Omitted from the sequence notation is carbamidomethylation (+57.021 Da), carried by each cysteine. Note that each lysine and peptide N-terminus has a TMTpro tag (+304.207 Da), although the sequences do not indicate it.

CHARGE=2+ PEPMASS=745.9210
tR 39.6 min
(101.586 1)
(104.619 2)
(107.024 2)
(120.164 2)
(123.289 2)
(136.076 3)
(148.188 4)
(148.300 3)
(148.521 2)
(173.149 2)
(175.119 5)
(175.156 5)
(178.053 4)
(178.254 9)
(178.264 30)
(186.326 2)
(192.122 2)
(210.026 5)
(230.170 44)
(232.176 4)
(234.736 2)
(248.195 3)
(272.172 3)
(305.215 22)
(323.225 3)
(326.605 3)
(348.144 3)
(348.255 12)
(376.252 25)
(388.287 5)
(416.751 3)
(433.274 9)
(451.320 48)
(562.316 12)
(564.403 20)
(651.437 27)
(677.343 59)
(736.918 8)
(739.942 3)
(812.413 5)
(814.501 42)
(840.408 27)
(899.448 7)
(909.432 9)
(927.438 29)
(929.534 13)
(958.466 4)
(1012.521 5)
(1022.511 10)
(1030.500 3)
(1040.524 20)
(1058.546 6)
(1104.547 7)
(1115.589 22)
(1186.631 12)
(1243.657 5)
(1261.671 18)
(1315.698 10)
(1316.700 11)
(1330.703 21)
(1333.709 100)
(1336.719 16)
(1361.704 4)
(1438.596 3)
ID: AGEDYSLK (firm, 99%)
Modifications: only the fixed ones
Calculated monoisotopic mass: 1489.8274 Da
Error: +0.1 ppm
Backbone bonds with an ion: 7 of 7
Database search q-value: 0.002
Taxon: Mus musculus
Assignments: 677.34 b4 | 451.32 y1 | 814.50 y4 | 927.44 b6 | 651.44 y3 | 840.41 b5 | 376.25 b1 | 305.22 intact tag | 1115.59 y7 | 564.40 y2 | 1040.52 b7 | 929.53 y5 | 562.32 b3 | 348.26 a1 | 1022.51 b7-H2O | 909.43 b6-H2O | 433.27 b2 | 736.92 precursor-H2O^2 | 899.45 a6 | 812.41 a5 | 1012.52 a7 | 136.08 Imm-Y

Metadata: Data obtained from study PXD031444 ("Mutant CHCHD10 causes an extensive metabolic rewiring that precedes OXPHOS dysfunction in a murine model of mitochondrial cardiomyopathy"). Species sampled: Mus musculus. Experimental condition: material: heart. The peptides come from proteins digested with trypsin. Fragmentation was carried out by HCD, with Orbitrap Fusion Lumos as the instrument.